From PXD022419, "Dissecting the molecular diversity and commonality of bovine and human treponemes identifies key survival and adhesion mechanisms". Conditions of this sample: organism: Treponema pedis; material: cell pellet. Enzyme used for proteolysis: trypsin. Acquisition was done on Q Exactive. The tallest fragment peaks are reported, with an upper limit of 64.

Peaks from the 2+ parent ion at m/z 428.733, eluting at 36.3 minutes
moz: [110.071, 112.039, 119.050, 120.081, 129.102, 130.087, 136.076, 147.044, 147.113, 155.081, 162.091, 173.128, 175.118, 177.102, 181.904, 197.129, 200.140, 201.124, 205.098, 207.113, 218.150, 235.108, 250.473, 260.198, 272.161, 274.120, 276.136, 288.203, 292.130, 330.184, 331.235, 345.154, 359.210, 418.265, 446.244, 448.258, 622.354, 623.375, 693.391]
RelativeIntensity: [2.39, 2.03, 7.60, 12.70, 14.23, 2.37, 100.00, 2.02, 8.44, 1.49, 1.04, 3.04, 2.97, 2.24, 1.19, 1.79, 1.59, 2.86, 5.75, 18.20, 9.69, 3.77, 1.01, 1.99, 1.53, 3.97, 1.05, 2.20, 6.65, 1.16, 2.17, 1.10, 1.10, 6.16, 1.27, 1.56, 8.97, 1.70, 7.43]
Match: YAGFSLAK (99%)
Modified residues: none
Chemical formula: C41H61N9O11
Monoisotopic mass: 855.4491 Da
Matched intensity: 85%
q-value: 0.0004
Protein match: tRNA synthetase, class II (TPE_0416, S5ZK22)
Protein positions: 163-170
Neutral mass: 855.451 Da
Stretches of unproven order: none
Peaks accounted for:
Imm-F 120.081
y1-H2O 129.102
y1-NH3 130.087
Imm-Y 136.076
y1 147.113
int(GF-CO) 177.102
y2-H2O 200.140
y2-NH3 201.124
int(GF) 205.098
a2 207.113
y2 218.150
b2 235.108
int(SLA) 272.161
b3-H2O 274.120
int(AGF) 276.136
b3 292.130
y3 331.235
y4 418.265
y6 622.354
y7 693.391